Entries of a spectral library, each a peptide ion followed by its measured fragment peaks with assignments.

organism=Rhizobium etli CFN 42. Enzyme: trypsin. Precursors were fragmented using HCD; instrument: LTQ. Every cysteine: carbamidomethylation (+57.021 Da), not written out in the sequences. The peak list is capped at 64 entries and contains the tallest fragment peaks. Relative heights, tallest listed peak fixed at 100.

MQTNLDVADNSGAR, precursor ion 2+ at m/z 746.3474
mz[129.11] = 9
mz[149.07] = 29
mz[175.12] = 34 (y1)
mz[178.26] = 45
mz[178.27] = 29
mz[185.09] = 6
mz[187.09] = 8
mz[198.06] = 31
mz[212.10] = 6 (internal QT-H2O)
mz[215.08] = 9
mz[216.10] = 11 (internal TN)
mz[230.11] = 8 (internal QT)
mz[243.08] = 15 (b2-NH3)
mz[256.15] = 6
mz[260.11] = 56 (b2)
mz[261.09] = 7
mz[279.08] = 14
mz[304.16] = 7
mz[328.17] = 3
mz[329.18] = 8 (internal TNL)
mz[345.71] = 6
mz[361.15] = 14 (b3)
mz[400.22] = 9
mz[403.23] = 8
mz[457.19] = 4 (b4-H2O)
mz[504.25] = 35 (y5)
mz[531.29] = 8
mz[581.32] = 17
mz[588.28] = 4 (b5)
mz[619.28] = 22 (y6)
mz[671.82] = 8 (y13-H2O^2)
mz[686.28] = 4 (b6-NH3)
mz[690.32] = 65 (y7)
mz[694.35] = 17
mz[713.85] = 3
mz[737.38] = 11
mz[789.39] = 53 (y8)
mz[862.48] = 4
mz[863.48] = 8
mz[864.49] = 8
mz[867.48] = 10
mz[868.48] = 15
mz[887.39] = 4 (y9-NH3)
mz[904.41] = 89 (y9)
mz[938.51] = 11
mz[939.52] = 17
mz[992.53] = 7
mz[993.53] = 7
mz[1017.50] = 35 (y10)
mz[1053.55] = 10
mz[1054.55] = 22
mz[1064.57] = 11
mz[1114.52] = 7 (y11-NH3)
mz[1131.54] = 48 (y11)
mz[1155.60] = 10
mz[1160.62] = 11
mz[1161.62] = 22
mz[1194.60] = 8
mz[1211.61] = 22
mz[1212.61] = 66
mz[1215.57] = 10 (y12-NH3)
mz[1232.59] = 100 (y12)
mz[1276.65] = 7
mz[1343.63] = 7 (y13-NH3)
Confidence: 99%

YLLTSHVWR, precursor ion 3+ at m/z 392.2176
mz[110.07] = 24 (imm. H)
mz[120.08] = 28
mz[127.09] = 5
mz[129.11] = 36
mz[133.06] = 42
mz[136.08] = 100 (imm. Y)
mz[148.95] = 5
mz[155.08] = 20
mz[158.09] = 6 (y1-NH3)
mz[169.13] = 5
mz[175.12] = 51 (y1)
mz[178.26] = 27
mz[187.14] = 7
mz[199.18] = 15
mz[205.10] = 8
mz[225.10] = 5
mz[227.18] = 7
mz[229.12] = 6
mz[231.11] = 4
mz[249.14] = 7
mz[249.16] = 23 (a2)
mz[250.14] = 10
mz[251.10] = 7
mz[259.22] = 5
mz[261.16] = 7
mz[265.12] = 5
mz[268.17] = 9
mz[277.16] = 4 (b2)
mz[278.11] = 5
mz[279.14] = 6
mz[288.20] = 11
mz[299.17] = 16 (y4^2)
mz[300.14] = 6
mz[329.20] = 6
mz[342.68] = 9 (y5^2)
mz[361.20] = 13 (y2)
mz[364.22] = 10
mz[371.24] = 6
mz[374.25] = 7
mz[387.27] = 5
mz[398.20] = 4
mz[403.23] = 9
mz[406.22] = 33
mz[424.23] = 27
mz[425.26] = 7
mz[449.75] = 7 (y7^2)
mz[460.27] = 16 (y3)
mz[461.33] = 6
mz[515.33] = 6
mz[516.31] = 22
mz[525.32] = 5
mz[537.31] = 10
mz[544.37] = 8
mz[555.33] = 5
mz[556.33] = 9
mz[566.30] = 5
mz[590.37] = 8
mz[597.33] = 9 (y4)
mz[629.40] = 14
mz[645.39] = 5
mz[671.42] = 10
mz[684.36] = 19 (y5)
mz[686.42] = 42
mz[785.41] = 27 (y6)
Confidence: 99%

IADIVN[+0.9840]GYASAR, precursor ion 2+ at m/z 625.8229
mz[129.11] = 38
mz[136.08] = 5 (imm. Y)
mz[146.14] = 4
mz[157.13] = 15 (a2)
mz[171.11] = 16
mz[175.12] = 18 (y1)
mz[178.26] = 21
mz[181.10] = 4
mz[185.13] = 14 (b2)
mz[185.17] = 8
mz[199.11] = 4
mz[201.12] = 18
mz[213.16] = 7
mz[229.12] = 6
mz[240.13] = 7
mz[245.17] = 10
mz[258.15] = 10
mz[276.17] = 8
mz[283.18] = 4
mz[287.22] = 6
mz[300.16] = 84 (b3)
mz[301.19] = 4
mz[311.17] = 9
mz[314.19] = 6
mz[329.18] = 5
mz[332.20] = 12
mz[344.16] = 4
mz[346.21] = 4
mz[371.21] = 4
mz[385.24] = 22 (a4)
mz[389.22] = 8
mz[399.22] = 12 (internal ADIV)
mz[413.24] = 10 (b4)
mz[449.29] = 21
mz[461.30] = 9
mz[474.31] = 5
mz[484.30] = 8
mz[502.31] = 15
mz[531.33] = 5
mz[548.36] = 16
mz[597.39] = 8
mz[615.39] = 4
mz[616.39] = 10
mz[635.39] = 100
mz[739.34] = 95 (y7)
mz[748.48] = 99
mz[751.30] = 8
mz[775.45] = 8
mz[838.41] = 85 (y8)
mz[888.54] = 11
mz[921.60] = 48
mz[937.39] = 4
mz[951.49] = 12 (y9)
mz[992.64] = 13
mz[1001.40] = 15
mz[1019.41] = 15
mz[1038.42] = 4
mz[1051.60] = 15
mz[1066.52] = 31 (y10)
mz[1079.67] = 7
mz[1136.69] = 11
mz[1137.56] = 12 (y11)
mz[1152.65] = 5
mz[1153.65] = 5
Confidence: 90%

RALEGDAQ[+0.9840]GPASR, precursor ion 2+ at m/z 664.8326
mz[110.07] = 7
mz[136.08] = 3
mz[148.93] = 2
mz[148.94] = 3
mz[148.95] = 3
mz[157.11] = 4 (y1-H2O)
mz[158.09] = 6 (y1-NH3)
mz[175.12] = 48 (y1)
mz[178.26] = 28
mz[178.27] = 15
mz[207.11] = 6
mz[236.08] = 2
mz[239.11] = 3
mz[245.13] = 7 (y2-NH3)
mz[246.16] = 2
mz[257.16] = 4
mz[262.15] = 12 (y2)
mz[362.18] = 2
mz[392.12] = 7
mz[400.19] = 5
mz[413.22] = 3 (y4-NH3)
mz[470.24] = 7 (y5-NH3)
mz[470.27] = 12 (b4)
mz[474.21] = 3
mz[487.26] = 38 (y5)
mz[489.30] = 2
mz[491.19] = 3
mz[523.78] = 3
mz[545.30] = 2
mz[574.31] = 7
mz[601.33] = 100
mz[601.39] = 12
mz[602.34] = 13
mz[618.34] = 13
mz[623.29] = 2
mz[624.32] = 3
mz[624.82] = 30
mz[630.27] = 3
mz[632.35] = 2
mz[632.85] = 4
mz[633.80] = 6
mz[635.30] = 8
mz[642.26] = 4
mz[642.32] = 49 (b6)
mz[647.29] = 14
mz[648.28] = 25
mz[655.83] = 22 (prec-H2O^2)
mz[656.32] = 77 (prec-NH3^2)
mz[687.34] = 46 (y7)
mz[713.36] = 3 (b7)
mz[814.41] = 7 (a8)
mz[842.40] = 33 (b8)
mz[859.40] = 11 (y9)
mz[871.43] = 3 (a9)
mz[899.43] = 14 (b9)
mz[979.47] = 3
mz[988.43] = 2 (y10)
mz[1067.51] = 4 (b11)
mz[1068.50] = 4
mz[1094.50] = 4
mz[1101.51] = 4 (y11)
mz[1154.55] = 7 (b12)
mz[1172.55] = 16 (y12)
mz[1269.61] = 3
Confidence: 99%